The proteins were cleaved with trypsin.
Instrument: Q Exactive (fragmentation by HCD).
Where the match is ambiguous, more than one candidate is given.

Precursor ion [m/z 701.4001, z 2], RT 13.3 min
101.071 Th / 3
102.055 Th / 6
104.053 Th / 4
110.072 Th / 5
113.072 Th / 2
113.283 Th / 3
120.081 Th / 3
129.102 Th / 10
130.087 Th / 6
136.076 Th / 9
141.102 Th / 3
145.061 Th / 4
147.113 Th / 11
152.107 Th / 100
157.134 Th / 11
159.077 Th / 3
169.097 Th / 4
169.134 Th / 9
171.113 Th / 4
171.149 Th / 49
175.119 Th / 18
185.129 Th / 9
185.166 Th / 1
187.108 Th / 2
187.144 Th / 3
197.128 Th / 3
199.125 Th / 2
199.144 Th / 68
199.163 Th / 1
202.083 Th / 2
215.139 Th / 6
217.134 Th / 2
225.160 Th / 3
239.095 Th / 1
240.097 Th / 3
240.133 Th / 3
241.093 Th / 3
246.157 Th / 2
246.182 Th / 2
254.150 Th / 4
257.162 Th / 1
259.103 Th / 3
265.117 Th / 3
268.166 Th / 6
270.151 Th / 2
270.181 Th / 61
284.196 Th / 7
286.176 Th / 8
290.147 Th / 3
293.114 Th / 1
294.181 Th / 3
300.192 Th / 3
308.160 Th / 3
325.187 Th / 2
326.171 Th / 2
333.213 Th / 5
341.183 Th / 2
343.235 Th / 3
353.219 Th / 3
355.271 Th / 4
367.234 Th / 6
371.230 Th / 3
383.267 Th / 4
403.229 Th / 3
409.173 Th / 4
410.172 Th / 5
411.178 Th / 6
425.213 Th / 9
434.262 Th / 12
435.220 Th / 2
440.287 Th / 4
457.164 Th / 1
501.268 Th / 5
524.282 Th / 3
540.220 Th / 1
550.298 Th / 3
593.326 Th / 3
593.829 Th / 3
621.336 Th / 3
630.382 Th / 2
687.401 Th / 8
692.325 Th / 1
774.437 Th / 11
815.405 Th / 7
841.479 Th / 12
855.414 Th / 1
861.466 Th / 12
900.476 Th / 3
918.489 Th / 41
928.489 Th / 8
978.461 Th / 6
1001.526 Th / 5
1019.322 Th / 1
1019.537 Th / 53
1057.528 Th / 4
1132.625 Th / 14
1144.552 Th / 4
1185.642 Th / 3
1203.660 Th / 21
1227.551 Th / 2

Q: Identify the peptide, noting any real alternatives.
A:
1) VVALTGSSGK[Crotonyl]TSVK, probability 99%

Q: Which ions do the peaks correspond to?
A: 129.102: y1-H2O, 130.087: y1-NH3, 145.061: int GS, 147.113: y1, 157.134: int AL-CO, 159.077: int TG, 169.097: int SV-H2O, 171.113: int VA, 171.149: a2, 185.129: int AL, 187.108: int SV, 187.144: int LT-CO, 197.128: int LT-H2O, 199.144: b2, 215.139: int LT, 246.182: y2, 254.150: int GK[Crotonyl], 268.166: int ALT-H2O, 270.181: b3, 284.196: int VAL, 286.176: int ALT, 333.213: y3, 341.183: int SGK[Crotonyl], 355.271: a4, 383.267: b4, 434.262: y4, 501.268: y10-H2O++, 593.326: y12-H2O++, 593.829: y12-H2O++ iso1, 630.382: y5, 687.401: y6, 774.437: y7, 861.466: y8, 900.476: y9-H2O, 918.489: y9, 1001.526: y10-H2O, 1019.537: y10, 1132.625: y11, 1185.642: y12-H2O, 1203.660: y12

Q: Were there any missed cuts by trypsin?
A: Count: 0.